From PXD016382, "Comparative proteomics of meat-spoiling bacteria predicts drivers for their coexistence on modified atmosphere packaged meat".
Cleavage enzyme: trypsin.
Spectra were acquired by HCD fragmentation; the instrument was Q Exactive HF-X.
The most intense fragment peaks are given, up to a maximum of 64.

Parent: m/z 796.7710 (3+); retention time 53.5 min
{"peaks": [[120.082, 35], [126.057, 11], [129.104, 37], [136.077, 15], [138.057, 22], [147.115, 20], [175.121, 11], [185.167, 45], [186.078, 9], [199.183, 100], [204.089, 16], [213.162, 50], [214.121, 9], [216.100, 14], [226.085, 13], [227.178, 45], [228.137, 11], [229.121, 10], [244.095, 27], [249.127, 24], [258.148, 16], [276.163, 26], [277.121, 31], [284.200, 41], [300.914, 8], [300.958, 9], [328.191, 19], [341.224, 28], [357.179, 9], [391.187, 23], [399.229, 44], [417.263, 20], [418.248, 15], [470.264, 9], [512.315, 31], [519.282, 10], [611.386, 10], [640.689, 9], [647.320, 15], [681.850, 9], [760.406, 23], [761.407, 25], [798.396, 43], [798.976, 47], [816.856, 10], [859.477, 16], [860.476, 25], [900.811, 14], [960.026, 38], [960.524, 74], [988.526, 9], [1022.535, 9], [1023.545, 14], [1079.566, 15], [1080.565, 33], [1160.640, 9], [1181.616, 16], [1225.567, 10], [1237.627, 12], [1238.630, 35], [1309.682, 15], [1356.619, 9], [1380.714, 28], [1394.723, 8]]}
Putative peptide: IINEPTAAALAYGLDKLDKN(deam)EK
Estimated confidence: 90%
Modified residues: deamidation on N20 | Calculated monoisotopic mass: 2387.2584 Da | Mass error: +13.7 ppm | Explained intensity: 33% | Bonds covered: 9 of 21 | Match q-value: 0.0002 | Observed mass: 2387.291 Da | Order not shown by the fragments: P5-L10, A11-Y12, G13-D18
Peak labels: y(1)-H2O at 129.104, Y immonium at 136.077, y(1) at 147.115, a(2) at 199.183, int AAA at 214.121, b(2) at 227.178, y(2)-H2O at 258.148, y(2) at 276.163, b(3) at 341.224, int INE at 357.179, y(3) at 391.187, b(4) at 470.264, y(4) at 519.282, y(18)²⁺ at 960.026, y(18)²⁺ isotope at 960.524, y(10) at 1160.640, y(12) at 1394.723